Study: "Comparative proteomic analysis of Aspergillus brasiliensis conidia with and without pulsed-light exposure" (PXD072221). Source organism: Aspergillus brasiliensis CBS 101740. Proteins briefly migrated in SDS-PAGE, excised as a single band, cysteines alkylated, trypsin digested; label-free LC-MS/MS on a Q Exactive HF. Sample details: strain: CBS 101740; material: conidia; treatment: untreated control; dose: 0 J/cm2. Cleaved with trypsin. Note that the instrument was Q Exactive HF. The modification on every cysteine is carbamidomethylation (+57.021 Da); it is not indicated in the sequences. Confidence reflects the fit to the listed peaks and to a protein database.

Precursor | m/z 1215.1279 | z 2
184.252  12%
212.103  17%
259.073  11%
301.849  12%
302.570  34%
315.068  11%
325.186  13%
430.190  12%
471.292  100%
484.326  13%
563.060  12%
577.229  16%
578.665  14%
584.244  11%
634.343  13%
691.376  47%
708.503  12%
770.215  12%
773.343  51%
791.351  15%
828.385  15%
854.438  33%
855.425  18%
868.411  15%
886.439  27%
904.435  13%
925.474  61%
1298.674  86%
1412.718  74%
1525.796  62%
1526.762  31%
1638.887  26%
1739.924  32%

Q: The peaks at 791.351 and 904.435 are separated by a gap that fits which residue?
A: Observed difference: 113.084. Matching residue: leucine or isoleucine (L/I). Residue mass: 113.084.

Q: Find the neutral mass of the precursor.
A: (m/z − 1.00728) × 2 = 2428.241 Da.

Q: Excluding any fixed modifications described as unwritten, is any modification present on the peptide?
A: Modified: yes (oxidation on M5).

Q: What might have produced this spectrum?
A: ATQEM[+15.9949]LTIINPYIAYGYPNLK
Posterior probability: 0.99

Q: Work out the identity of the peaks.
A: 471.292 y(4) | 1298.674 y(11) | 1412.718 y(12) | 1525.796 y(13) | 925.474 y(8) | 773.343 b(7)-H2O | 691.376 y(6) | 854.438 y(7) | 1739.924 y(15) | 886.439 b(8)-H2O | 1638.887 y(14) | 212.103 internal NP | 577.229 b(5) | 791.351 b(7) | 325.186 internal INP | 904.435 b(8) | 430.190 b(4)

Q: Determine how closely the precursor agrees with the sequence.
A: The error is +2.6 ppm, given a calculated m/z of 1215.1247.

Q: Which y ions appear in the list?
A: y4, y6, y7, y8, y11, y12, y13, y14 and y15.